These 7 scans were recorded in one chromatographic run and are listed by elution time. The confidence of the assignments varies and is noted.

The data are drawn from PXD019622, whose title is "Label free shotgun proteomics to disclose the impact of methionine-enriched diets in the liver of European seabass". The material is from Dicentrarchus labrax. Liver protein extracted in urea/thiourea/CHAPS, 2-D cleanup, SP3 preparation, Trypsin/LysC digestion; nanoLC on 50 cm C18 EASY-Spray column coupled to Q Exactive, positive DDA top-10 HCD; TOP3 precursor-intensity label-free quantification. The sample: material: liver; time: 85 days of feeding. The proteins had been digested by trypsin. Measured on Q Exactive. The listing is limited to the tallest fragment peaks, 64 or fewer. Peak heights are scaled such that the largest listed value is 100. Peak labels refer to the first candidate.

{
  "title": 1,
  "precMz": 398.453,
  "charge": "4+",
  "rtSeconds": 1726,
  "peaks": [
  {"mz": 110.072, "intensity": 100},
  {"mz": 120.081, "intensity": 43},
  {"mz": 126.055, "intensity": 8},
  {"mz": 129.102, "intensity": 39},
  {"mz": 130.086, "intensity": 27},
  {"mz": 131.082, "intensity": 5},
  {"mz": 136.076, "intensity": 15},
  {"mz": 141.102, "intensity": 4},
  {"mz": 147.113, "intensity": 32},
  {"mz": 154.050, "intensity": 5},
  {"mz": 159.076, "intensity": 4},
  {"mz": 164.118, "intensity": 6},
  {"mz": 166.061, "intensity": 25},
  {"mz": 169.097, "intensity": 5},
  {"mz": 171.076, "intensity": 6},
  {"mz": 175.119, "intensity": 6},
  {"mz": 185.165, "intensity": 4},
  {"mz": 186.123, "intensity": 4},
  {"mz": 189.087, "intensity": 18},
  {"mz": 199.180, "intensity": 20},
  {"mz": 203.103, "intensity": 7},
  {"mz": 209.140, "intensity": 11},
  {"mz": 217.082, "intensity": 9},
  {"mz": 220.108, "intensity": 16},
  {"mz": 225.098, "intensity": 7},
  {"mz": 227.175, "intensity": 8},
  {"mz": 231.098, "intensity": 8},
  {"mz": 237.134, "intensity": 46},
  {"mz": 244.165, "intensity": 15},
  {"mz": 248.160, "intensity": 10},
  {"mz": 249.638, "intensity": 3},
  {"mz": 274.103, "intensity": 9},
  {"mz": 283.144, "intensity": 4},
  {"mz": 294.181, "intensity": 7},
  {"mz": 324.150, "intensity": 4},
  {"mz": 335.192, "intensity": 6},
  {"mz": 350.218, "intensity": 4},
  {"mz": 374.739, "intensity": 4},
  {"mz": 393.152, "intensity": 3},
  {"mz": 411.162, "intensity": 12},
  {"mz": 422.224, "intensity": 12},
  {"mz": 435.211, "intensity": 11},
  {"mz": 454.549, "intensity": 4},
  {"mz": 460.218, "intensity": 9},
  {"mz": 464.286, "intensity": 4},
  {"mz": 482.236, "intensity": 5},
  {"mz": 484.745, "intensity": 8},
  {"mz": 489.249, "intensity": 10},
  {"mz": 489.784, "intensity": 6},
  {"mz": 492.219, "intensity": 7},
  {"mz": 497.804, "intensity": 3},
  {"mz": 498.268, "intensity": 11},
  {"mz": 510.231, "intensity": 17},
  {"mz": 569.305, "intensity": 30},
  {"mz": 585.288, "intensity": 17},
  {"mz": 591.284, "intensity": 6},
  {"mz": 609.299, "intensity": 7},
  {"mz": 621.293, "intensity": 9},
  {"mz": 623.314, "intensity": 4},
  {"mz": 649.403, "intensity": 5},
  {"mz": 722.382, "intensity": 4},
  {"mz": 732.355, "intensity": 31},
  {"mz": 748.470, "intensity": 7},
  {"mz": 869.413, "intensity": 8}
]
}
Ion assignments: 147.113 [y1], 248.160 [y2], 335.192 [y3], 422.224 [y4], 585.288 [y5], 732.355 [y6], 869.413 [y7], 435.211 [y7++], 484.745 [y8++], 621.293 [y11++], 460.218 [y12+++], 350.218 [b3], 623.314 [b6], 722.382 [b7], 482.236 [b13+++], 129.102 [y1-H2O], 130.086 [y1-NH3], 203.103 [y4-NH3++], 185.165 [a2], 131.082 [internal SA-CO], 159.076 [internal SA], 171.076 [internal ST-H2O], 189.087 [internal ST], 209.140 [internal VH-CO], 225.098 [internal HS], 237.134 [internal VH], 274.103 [internal SAD], 411.162 [internal HSAD], 110.072 [immonium H], 120.081 [immonium F], 136.076 [immonium Y]
What it could be:
  IVHSADVHFYSSTK, probability 0.99
Bond coverage: 10 of 13; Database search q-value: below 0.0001; From protein: Dehydrogenase/reductase SDR family member 11 (LOC127362485, A0A8C4IE19); Observed mass: 1589.783 Da; Order not fixed by the main ion series: I1-V2, S4-D6

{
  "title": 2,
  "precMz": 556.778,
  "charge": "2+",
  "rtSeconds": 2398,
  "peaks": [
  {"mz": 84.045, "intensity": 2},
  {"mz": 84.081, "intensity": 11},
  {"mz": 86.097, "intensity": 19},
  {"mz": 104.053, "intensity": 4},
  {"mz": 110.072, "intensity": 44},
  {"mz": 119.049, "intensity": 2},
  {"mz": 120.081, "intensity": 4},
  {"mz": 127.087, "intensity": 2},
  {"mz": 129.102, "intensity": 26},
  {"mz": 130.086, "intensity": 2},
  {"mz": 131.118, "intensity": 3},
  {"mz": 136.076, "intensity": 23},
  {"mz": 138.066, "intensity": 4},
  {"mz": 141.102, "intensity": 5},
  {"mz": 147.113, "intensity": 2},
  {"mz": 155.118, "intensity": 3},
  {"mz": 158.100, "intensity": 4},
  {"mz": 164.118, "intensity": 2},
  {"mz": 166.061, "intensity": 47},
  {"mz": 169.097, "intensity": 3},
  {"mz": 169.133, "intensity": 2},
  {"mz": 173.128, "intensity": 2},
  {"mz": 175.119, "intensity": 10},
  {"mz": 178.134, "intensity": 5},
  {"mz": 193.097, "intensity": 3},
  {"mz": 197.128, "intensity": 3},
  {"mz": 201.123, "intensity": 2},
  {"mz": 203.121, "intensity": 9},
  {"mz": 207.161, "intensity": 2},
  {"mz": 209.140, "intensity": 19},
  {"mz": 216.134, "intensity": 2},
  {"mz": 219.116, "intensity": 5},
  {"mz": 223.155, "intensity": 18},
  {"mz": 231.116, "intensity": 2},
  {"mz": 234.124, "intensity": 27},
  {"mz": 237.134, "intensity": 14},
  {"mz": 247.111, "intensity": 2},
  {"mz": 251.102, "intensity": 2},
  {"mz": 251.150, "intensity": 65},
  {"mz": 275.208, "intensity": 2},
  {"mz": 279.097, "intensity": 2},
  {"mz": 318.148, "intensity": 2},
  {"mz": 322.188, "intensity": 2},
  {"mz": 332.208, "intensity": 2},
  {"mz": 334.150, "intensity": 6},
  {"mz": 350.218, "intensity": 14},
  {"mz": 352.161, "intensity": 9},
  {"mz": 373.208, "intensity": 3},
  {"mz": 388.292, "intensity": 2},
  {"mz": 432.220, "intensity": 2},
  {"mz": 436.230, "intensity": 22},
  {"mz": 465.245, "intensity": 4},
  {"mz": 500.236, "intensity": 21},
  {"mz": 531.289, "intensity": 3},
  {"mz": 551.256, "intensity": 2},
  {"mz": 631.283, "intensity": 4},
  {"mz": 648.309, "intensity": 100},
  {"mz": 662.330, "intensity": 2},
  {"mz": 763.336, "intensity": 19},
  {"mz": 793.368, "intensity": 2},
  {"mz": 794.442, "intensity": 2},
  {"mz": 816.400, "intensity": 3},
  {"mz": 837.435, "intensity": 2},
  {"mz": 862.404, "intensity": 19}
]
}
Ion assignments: 175.119 [y1], 322.188 [y2], 436.230 [y3], 551.256 [y4], 648.309 [y5], 763.336 [y6], 862.404 [y7], 500.236 [y8++], 251.150 [b2], 350.218 [b3], 465.245 [b4], 631.283 [y5-NH3], 332.208 [b3-H2O], 223.155 [a2], 209.140 [internal HV-CO], 237.134 [internal HV], 352.161 [internal HVD], 86.097 [immonium L/I], 110.072 [immonium H], 120.081 [immonium F]
What it could be:
  IHVDPDNFR, probability 0.65
  LHVDPDNFR, probability 0.35
Leucine and isoleucine cannot be told apart here.
Observed mass: 1111.541 Da

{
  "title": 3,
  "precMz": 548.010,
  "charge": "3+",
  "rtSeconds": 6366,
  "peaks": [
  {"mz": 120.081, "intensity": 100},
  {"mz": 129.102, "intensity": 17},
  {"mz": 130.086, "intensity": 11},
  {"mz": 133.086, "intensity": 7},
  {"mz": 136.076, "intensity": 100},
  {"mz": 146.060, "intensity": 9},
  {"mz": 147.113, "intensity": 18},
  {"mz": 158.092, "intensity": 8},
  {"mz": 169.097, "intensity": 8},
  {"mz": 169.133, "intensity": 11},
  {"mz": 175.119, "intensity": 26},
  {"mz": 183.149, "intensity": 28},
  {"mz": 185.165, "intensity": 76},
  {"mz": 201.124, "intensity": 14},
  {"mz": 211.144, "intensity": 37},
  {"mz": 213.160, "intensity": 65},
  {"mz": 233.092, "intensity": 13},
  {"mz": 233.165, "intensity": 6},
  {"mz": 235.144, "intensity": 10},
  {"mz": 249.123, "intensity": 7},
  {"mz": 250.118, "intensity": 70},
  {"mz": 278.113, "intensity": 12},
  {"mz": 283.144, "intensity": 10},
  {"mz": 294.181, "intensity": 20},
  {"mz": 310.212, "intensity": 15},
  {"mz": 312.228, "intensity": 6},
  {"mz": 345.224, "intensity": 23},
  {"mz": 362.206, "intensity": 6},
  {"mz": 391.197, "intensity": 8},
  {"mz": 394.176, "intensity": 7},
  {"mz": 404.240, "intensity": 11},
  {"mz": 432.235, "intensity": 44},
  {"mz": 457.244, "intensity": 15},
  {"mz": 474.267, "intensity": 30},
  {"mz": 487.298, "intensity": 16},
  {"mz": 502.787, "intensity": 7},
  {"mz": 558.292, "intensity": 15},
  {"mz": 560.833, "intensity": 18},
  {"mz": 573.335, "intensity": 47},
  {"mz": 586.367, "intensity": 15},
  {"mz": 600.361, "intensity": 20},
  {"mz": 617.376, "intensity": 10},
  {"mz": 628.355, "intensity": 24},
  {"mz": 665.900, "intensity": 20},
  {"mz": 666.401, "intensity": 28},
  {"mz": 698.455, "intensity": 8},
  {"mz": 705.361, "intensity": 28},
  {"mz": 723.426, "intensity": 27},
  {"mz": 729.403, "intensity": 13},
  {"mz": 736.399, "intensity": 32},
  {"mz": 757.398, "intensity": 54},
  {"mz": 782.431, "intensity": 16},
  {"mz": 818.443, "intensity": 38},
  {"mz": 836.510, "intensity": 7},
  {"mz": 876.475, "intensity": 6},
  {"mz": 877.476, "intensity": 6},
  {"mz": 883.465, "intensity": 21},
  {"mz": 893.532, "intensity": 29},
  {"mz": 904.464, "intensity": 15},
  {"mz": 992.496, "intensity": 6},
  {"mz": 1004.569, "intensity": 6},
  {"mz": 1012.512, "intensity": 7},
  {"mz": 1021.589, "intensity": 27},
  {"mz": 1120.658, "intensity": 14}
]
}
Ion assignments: 175.119 [y1], 487.298 [y4], 586.367 [y5], 723.426 [y6], 836.510 [y7], 893.532 [y8], 1021.589 [y9], 1120.658 [y10], 560.833 [y10++], 617.376 [y11++], 665.900 [y12++], 213.160 [b2], 312.228 [b3], 158.092 [y1-NH3], 1004.569 [y9-NH3], 502.787 [y9-NH3++], 185.165 [a2], 310.212 [internal VPL], 666.401 [y12++ M+1]
What it could be:
  LVVPLVQGLHVAQLR, probability 0.99
Bond coverage: 11 of 14; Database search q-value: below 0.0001; From protein: Extended synaptotagmin-1 (esyt1b, A0A8C4HT70); Observed mass: 1641.008 Da; Order not fixed by the main ion series: L1-V2, A12-L14

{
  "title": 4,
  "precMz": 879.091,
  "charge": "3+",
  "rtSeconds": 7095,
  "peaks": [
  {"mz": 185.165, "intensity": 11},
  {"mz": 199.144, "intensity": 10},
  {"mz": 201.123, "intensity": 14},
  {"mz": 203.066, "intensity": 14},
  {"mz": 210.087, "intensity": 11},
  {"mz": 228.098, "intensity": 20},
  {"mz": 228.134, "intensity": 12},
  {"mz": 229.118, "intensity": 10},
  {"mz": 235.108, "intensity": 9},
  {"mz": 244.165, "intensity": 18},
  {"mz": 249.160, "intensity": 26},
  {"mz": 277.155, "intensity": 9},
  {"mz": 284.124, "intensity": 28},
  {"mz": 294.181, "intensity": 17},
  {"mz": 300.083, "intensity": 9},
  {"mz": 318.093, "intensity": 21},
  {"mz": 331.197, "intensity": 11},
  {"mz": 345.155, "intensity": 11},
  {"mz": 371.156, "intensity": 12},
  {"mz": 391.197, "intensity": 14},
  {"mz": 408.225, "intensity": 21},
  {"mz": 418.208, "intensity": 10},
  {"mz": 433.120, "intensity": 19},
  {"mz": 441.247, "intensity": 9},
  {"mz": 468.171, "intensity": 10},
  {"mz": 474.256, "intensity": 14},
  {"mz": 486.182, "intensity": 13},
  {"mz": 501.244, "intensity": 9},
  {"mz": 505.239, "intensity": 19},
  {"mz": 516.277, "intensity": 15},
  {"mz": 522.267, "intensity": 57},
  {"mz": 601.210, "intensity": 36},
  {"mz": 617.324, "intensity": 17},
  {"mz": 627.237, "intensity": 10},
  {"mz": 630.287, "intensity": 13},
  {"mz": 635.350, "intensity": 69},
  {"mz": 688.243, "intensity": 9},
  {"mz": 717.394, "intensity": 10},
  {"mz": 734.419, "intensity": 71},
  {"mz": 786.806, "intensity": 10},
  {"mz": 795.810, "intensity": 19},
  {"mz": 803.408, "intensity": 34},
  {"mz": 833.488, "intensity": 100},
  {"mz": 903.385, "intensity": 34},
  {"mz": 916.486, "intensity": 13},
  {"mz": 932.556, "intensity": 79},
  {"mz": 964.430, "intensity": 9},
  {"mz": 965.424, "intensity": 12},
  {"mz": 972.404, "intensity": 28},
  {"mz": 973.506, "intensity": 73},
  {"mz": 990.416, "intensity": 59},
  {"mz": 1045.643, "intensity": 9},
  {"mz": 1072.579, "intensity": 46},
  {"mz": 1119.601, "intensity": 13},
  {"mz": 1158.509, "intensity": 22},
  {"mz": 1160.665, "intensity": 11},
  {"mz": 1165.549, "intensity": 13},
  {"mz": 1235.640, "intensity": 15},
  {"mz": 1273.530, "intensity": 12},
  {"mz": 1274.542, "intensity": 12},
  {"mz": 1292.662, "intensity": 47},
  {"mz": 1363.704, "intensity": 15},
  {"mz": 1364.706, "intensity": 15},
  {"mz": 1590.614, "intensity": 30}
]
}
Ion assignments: 294.181 [y2], 408.225 [y3], 522.267 [y4], 635.350 [y5], 734.419 [y6], 833.488 [y7], 932.556 [y8], 1045.643 [y9], 1160.665 [y10], 277.155 [b2], 501.244 [b4], 630.287 [b5], 903.385 [b8], 990.416 [b9], 1158.509 [b11], 1273.530 [b12], 1590.614 [b15], 795.810 [b15++], 391.197 [y3-NH3], 505.239 [y4-NH3], 717.394 [y6-NH3], 972.404 [b9-H2O], 786.806 [b15-H2O++], 249.160 [a2], 199.144 [internal VV], 201.123 [internal DI-CO], 203.066 [internal DS], 228.134 [internal LN], 229.118 [internal DI], 284.124 [internal PAD], 300.083 [internal DSD-H2O], 318.093 [internal DSD], 371.156 [internal DSPA], 433.120 [internal DSDD], 441.247 [internal VLNN], 486.182 [internal PADSD], 601.210 [internal PADSDD], 1274.542 [b12 M+1]
What it could be:
  IYSHEGTDSPADSDDIVVVLNNFK, probability 0.99
Bond coverage: 16 of 23; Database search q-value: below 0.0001; From protein: UDP-glucose ceramide glucosyltransferase-like 1 (uggt1, A0A8C4EMN8); Observed mass: 2634.251 Da; Order not fixed by the main ion series: I1-Y2, S3-H4, G6-D8, P10-A11, S13-D14, F23-K24

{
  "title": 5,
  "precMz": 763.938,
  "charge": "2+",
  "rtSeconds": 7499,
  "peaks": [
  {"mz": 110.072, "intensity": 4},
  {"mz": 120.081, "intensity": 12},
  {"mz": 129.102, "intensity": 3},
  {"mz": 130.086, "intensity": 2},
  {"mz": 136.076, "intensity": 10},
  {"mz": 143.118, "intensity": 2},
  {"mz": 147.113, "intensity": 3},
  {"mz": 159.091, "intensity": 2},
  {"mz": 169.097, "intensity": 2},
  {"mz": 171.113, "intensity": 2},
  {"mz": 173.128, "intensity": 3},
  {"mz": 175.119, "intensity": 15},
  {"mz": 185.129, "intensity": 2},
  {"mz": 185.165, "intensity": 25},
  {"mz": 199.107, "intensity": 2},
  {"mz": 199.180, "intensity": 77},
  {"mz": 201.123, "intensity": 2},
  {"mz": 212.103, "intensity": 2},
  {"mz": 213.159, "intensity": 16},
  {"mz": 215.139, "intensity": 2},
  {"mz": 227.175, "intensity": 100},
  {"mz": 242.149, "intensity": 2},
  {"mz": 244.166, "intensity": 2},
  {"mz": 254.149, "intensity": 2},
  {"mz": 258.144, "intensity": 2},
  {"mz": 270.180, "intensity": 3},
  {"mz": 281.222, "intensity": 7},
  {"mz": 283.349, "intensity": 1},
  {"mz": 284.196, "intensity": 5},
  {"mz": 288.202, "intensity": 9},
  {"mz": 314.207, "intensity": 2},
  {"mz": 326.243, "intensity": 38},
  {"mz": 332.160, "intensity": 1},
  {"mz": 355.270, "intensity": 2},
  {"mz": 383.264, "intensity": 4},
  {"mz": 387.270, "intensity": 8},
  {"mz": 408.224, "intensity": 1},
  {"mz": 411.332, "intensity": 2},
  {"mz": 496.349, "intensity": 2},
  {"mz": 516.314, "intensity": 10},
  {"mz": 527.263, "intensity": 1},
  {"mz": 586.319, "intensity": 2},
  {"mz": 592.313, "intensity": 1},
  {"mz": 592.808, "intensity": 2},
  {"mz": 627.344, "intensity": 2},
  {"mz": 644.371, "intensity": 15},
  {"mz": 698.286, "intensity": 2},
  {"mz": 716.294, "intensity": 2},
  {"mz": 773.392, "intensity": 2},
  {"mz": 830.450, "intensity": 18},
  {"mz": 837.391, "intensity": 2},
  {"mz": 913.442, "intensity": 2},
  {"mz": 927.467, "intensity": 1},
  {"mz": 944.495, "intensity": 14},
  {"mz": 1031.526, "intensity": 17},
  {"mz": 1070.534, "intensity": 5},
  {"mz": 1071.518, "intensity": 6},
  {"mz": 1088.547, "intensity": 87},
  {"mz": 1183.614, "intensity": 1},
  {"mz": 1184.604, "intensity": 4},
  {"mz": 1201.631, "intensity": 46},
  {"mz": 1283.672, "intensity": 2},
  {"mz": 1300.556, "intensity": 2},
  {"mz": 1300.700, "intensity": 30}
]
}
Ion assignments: 175.119 [y1], 288.202 [y2], 387.270 [y3], 516.314 [y4], 644.371 [y5], 830.450 [y6], 944.495 [y7], 1031.526 [y8], 1088.547 [y9], 1201.631 [y10], 1300.700 [y11], 227.175 [b2], 326.243 [b3], 496.349 [b5], 627.344 [y5-NH3], 927.467 [y7-NH3], 1070.534 [y9-H2O], 1071.518 [y9-NH3], 1183.614 [y10-H2O], 1184.604 [y10-NH3], 592.313 [y10-H2O++], 592.808 [y10-NH3++], 1283.672 [y11-NH3], 199.180 [a2], 143.118 [internal LG-CO], 171.113 [internal LG], 185.165 [internal IV-CO], 213.159 [internal IV], 258.144 [internal LGS], 270.180 [internal VLG], 383.264 [internal IVLG], 159.091 [immonium W]
What it could be:
  IIVLGSNWQEVLR, probability 0.99
Bond coverage: 11 of 12; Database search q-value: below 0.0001; From protein: SEC14-like protein 2 (sec14l7, A0A8C4DZT9); Observed mass: 1525.861 Da; Order not fixed by the main ion series: none

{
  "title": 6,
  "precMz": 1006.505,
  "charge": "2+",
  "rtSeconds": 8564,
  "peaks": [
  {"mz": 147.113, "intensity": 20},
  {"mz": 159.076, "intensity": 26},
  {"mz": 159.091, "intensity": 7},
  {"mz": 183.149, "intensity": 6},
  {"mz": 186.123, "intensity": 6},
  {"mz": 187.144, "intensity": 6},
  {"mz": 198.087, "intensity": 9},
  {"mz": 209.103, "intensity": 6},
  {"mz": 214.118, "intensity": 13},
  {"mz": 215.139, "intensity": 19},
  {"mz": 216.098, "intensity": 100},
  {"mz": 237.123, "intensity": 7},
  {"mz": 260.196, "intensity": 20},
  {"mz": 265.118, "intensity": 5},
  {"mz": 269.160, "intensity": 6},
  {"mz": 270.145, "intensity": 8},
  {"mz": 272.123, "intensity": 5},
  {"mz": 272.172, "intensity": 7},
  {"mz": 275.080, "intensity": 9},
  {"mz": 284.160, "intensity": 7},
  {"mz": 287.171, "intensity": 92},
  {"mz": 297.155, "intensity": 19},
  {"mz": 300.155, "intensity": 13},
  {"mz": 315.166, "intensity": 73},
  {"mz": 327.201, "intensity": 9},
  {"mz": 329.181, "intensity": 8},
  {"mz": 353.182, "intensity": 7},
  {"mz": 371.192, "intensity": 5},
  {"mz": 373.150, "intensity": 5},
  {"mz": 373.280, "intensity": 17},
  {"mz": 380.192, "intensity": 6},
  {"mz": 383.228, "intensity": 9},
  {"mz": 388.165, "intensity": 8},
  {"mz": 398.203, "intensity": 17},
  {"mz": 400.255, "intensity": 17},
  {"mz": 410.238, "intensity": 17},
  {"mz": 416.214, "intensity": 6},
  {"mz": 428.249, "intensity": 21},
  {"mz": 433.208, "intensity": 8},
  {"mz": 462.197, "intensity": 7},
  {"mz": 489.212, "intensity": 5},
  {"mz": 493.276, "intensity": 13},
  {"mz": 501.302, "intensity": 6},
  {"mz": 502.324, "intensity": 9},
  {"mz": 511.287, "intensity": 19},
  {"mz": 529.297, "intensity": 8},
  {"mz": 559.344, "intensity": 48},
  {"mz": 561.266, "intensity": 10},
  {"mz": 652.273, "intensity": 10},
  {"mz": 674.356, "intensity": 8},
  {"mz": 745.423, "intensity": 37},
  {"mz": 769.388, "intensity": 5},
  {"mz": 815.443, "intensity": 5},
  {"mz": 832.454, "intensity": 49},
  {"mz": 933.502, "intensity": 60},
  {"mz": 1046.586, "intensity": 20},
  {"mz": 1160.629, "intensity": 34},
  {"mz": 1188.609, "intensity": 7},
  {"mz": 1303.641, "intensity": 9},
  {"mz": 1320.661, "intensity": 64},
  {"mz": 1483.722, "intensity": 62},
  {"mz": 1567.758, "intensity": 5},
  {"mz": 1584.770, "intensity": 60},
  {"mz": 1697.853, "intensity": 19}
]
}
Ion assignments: 147.113 [y1], 260.196 [y2], 373.280 [y3], 502.324 [y4], 559.344 [y5], 745.423 [y6], 832.454 [y7], 933.502 [y8], 1046.586 [y9], 1160.629 [y10], 1320.661 [y11], 1483.722 [y12], 1584.770 [y13], 1697.853 [y14], 159.076 [b2], 216.098 [b3], 315.166 [b4], 428.249 [b5], 529.297 [b6], 1303.641 [y11-NH3], 198.087 [b3-H2O], 297.155 [b4-H2O], 410.238 [b5-H2O], 511.287 [b6-H2O], 674.356 [b7-H2O], 287.171 [a4], 400.255 [a5], 501.302 [a6], 187.144 [internal LT-CO], 214.118 [internal GGV], 215.139 [internal LT], 237.123 [internal TY-CO], 265.118 [internal TY], 275.080 [internal C[Carbamidomethyl]N], 300.155 [internal GEL], 327.201 [internal GGVL], 329.181 [internal NLT], 373.150 [internal WGE], 388.165 [internal C[Carbamidomethyl]NL], 416.214 [internal NLTS], 489.212 [internal C[Carbamidomethyl]NLT], 159.091 [immonium W]
What it could be:
  TGGVLTYC[Carbamidomethyl]NLTSWGELLK, probability 0.90
Bond coverage: 16 of 17; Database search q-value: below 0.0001; From protein: Guanidinoacetate N-methyltransferase (gamt, A0A8C4I4X9); Observed mass: 2010.995 Da; Order not fixed by the main ion series: T1-G2

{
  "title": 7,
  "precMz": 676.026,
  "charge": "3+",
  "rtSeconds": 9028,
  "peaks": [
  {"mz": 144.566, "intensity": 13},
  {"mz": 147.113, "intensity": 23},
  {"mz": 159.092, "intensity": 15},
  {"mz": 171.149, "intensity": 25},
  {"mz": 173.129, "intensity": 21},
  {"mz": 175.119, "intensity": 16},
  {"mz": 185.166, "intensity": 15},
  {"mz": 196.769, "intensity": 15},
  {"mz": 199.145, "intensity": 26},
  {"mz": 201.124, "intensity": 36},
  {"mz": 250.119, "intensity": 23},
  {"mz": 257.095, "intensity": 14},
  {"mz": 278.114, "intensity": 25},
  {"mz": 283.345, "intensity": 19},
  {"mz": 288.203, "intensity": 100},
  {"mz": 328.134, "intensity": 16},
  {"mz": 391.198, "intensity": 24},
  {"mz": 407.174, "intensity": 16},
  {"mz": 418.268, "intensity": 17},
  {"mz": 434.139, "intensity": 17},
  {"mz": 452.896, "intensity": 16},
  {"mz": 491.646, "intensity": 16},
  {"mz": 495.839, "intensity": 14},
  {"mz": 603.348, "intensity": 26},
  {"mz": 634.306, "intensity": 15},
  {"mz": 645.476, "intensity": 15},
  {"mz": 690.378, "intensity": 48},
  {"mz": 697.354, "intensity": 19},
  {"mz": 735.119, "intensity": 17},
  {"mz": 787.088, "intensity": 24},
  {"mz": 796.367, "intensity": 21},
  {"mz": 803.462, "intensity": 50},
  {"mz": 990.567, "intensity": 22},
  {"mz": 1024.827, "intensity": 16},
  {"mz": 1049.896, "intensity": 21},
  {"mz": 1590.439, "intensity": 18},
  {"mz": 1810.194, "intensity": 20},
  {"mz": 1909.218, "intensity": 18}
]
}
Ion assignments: 175.119 [y1], 288.203 [y2], 603.348 [y5], 690.378 [y6], 803.462 [y7], 278.114 [b2], 391.198 [b3], 796.367 [b6], 250.119 [a2]
What it could be:
  NYLQNYIQSVLSSIDLR, probability 0.99
Bond coverage: 8 of 16; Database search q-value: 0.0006; From protein: Phosphoglucomutase 5 (pgm5, A0A8C4I7J5); Observed mass: 2025.056 Da; Order not fixed by the main ion series: N1-Y2, Q4-Y6, I7-V10, S13-D15